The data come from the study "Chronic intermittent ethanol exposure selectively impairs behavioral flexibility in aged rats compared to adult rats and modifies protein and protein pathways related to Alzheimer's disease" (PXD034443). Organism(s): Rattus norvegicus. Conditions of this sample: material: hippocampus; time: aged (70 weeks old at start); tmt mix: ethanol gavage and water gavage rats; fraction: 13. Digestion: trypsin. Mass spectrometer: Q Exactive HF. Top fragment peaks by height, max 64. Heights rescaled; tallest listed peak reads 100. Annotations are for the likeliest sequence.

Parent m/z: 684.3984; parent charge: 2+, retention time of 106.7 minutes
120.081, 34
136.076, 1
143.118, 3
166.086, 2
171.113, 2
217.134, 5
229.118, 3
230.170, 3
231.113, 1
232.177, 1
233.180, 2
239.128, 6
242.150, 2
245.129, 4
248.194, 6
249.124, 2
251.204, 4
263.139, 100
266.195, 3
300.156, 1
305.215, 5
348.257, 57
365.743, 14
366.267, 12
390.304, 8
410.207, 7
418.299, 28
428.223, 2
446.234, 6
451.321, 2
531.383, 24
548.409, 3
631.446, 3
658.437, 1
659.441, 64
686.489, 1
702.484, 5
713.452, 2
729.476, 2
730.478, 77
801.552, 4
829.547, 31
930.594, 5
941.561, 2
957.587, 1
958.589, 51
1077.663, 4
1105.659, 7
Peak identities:
m/z 166.09: y1+ +F
m/z 263.14: y2+ +P
m/z 410.21: y3+ +F
m/z 418.30: b1+ +[TMTpro]-I
m/z 531.38: b2+ +L
m/z 659.44: b3+ +Q
m/z 730.48: b4+ +A
m/z 829.55: b5+ +V
m/z 958.59: b6+ +E
m/z 1105.66: b7+ +F
m/z 245.13: y2-H2O+
m/z 713.45: b4-NH3+
m/z 941.56: b6-NH3+
m/z 390.30: a1+
m/z 631.45: a3+
m/z 702.48: a4+
m/z 801.55: a5+
m/z 930.59: a6+
m/z 1077.66: a7+
m/z 143.12: internal AV-CO
m/z 171.11: internal AV
m/z 229.12: internal VE
m/z 242.15: internal LQ
m/z 300.16: internal AVE
m/z 120.08: Imm-F
m/z 305.22: cleaved tag
Best hit: [TMTpro]-ILQAVEFPF
P(correct): 99%
Alternatives: none
Modifications: a TMTpro tag on the N-terminus; Molecular formula: C61[13C]7H103N11[15N]2O16; Matched intensity: 78%; Bond coverage: 8 of 8; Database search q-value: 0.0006; From protein: cAMP-dependent protein kinase catalytic subunit beta (Prkacb, P68182); Protein positions: 95-103; Species: Rattus norvegicus; Measured neutral mass: 1366.782 Da; Specificity: one end was not made by the enzyme